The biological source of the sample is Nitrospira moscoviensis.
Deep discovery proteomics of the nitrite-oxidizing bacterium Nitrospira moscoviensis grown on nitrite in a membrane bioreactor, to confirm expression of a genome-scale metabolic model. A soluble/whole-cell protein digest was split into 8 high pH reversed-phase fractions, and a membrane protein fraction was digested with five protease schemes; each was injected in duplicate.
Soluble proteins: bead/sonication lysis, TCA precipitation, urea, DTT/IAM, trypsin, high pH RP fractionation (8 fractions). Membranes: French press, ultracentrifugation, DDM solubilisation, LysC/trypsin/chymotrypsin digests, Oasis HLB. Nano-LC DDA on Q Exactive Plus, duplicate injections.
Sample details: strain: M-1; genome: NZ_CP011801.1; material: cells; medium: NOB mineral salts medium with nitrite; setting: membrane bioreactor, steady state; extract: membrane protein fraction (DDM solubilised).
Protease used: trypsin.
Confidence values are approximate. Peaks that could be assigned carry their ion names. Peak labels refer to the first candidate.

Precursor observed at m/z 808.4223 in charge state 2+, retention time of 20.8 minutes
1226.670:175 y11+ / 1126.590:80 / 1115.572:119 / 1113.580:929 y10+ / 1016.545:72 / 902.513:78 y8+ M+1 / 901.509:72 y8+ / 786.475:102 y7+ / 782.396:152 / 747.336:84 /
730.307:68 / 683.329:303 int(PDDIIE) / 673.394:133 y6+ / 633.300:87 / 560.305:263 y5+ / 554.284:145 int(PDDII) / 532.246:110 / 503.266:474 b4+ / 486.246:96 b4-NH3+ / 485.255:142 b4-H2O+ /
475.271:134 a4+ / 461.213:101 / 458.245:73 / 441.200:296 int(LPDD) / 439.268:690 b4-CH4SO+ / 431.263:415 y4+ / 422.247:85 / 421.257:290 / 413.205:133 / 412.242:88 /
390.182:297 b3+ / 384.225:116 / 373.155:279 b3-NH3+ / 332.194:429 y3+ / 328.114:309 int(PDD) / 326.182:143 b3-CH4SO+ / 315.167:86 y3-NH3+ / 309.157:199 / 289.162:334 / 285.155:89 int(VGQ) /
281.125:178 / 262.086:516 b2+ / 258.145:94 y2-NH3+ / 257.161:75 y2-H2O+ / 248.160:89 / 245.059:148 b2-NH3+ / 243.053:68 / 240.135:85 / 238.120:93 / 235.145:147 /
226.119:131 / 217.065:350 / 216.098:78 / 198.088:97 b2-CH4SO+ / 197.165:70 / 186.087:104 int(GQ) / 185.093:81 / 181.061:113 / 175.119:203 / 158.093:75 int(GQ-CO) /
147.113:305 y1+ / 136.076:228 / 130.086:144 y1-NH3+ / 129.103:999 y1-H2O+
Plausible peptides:
- M[+15.9949]NKLPDDIIEVGQK (99%)
Elemental formula: C69H118N18O24S
Mass error: +0.8 ppm
Explained intensity: 68%
Bond coverage: 10 of 13
Protein: LysM domain-containing protein (NITMOv2_2298, A0A0K2GCW8)
Position in protein: 199-212
Precursor neutral mass: 1614.830 Da